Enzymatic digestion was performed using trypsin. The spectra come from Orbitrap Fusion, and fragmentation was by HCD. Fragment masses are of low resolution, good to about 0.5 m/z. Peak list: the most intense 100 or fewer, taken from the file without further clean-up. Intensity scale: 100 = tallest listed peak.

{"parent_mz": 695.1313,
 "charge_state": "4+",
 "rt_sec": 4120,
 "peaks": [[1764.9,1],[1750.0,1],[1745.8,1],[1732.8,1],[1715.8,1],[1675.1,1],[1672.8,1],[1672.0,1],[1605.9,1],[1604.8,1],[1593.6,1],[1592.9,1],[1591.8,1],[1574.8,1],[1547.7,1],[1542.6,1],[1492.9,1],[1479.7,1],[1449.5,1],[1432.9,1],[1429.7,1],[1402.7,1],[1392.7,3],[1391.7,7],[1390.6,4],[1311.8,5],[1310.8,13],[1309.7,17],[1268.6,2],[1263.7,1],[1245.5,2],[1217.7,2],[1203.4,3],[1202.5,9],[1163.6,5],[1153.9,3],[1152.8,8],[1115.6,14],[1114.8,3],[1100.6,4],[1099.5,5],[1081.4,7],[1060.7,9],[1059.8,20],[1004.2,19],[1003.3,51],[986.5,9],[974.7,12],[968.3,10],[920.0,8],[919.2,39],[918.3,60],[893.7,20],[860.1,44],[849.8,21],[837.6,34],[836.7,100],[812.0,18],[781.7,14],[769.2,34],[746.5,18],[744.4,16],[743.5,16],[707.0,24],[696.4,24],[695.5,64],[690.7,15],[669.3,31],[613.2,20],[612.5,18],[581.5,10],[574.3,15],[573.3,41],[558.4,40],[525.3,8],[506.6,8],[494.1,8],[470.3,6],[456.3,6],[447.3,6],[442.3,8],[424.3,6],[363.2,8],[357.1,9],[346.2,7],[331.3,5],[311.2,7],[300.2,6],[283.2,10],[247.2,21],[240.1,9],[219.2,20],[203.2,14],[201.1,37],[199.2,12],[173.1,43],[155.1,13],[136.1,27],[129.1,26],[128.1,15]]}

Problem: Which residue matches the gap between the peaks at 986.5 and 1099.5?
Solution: Spacing 113.0 -> leucine or isoleucine (L/I), residue mass 113.1.

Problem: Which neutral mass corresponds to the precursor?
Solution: Using (m/z − 1.00728) × 4, the mass is 2776.496 Da.

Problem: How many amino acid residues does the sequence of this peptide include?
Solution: The peptide is 27 residues long.

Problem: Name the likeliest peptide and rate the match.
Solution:
1) VTGSEGELGIYPGHAPLLTAIKPGMIR, probability 99%

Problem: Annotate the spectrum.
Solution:
y5: 573.3
y9: 986.5
y9++: 494.1
y10: 1099.5
y12: 1309.7
y14+++: 506.6
y16: 1672.0
y16++: 836.7
y16+++: 558.4
y17++: 918.3
y17+++: 612.5
y18++: 974.7
y19++: 1003.3
y19+++: 669.3
y20++: 1059.8
y20+++: 707.0
y22++: 1152.8
y22+++: 769.2
y23++: 1217.7
y23+++: 812.0
y25+++: 860.1
y26+++: 893.7
b2: 201.1
b3-H2O: 240.1
b5-H2O: 456.3
a2: 173.1
y21-NH3++ or y21-H2O++: 1115.6
immonium Y: 136.1
y5 isotope: 574.3
y10 isotope: 1100.6
y12 isotope: 1310.8

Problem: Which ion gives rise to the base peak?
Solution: Peak at m/z 836.7, assigned y16++: the last 16 residues (PGHAPLLTAIKPGMIR), charge 2+.

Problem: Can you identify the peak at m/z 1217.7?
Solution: The annotation at m/z 1217.7 is y23++, which stands for the last 23 residues (EGELGIYPGHAPLLTAIKPGMIR), charge 2+.

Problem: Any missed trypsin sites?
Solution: Missed sites: 0.